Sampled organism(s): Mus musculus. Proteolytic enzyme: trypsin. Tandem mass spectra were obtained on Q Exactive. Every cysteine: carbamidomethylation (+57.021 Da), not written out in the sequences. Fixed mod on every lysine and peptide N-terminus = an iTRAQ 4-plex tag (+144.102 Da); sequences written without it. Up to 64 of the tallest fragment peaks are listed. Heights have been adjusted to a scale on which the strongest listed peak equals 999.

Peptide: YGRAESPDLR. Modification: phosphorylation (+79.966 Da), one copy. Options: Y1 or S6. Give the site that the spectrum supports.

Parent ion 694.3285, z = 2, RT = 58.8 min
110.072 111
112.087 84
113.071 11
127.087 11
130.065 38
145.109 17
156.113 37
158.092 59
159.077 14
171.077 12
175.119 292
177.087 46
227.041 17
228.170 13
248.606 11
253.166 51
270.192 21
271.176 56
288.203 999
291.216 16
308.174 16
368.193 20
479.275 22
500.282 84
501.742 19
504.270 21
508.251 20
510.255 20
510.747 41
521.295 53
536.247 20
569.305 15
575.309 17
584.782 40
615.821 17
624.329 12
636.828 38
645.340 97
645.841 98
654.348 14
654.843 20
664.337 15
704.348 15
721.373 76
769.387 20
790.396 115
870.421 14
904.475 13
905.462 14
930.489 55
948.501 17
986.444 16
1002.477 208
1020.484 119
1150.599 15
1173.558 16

It is on S6, making the peptide YGRAES(ph)PDLR. Checked against b(1) at 308.174, b(3) at 521.295 and b(5) at 721.373: S6 fits, no fit for Y1.

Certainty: almost certain
Fragment matches:
| m/z | ion |
|---|---|
| 112.087 | imm R-NH3 |
| 145.109 | cleaved tag |
| 158.092 | y(1)-NH3 |
| 175.119 | y(1) |
| 270.192 | y(2)-H2O |
| 271.176 | y(2)-NH3 |
| 288.203 | y(2) |
| 308.174 | b(1) |
| 500.282 | y(4) |
| 501.742 | b(8)-H3PO4(2+) |
| 504.270 | b(3)-NH3 |
| 521.295 | b(3) |
| 569.305 | y(5)-H3PO4 |
| 575.309 | b(4)-NH3 |
| 645.340 | precursor-H3PO4(2+) |
| 645.841 | precursor-H3PO4(2+) M+1 |
| 704.348 | b(5)-NH3 |
| 721.373 | b(5) |
| 769.387 | y(7)-H3PO4 |
| 790.396 | b(6)-H3PO4 |
| 1002.477 | b(8)-H3PO4 |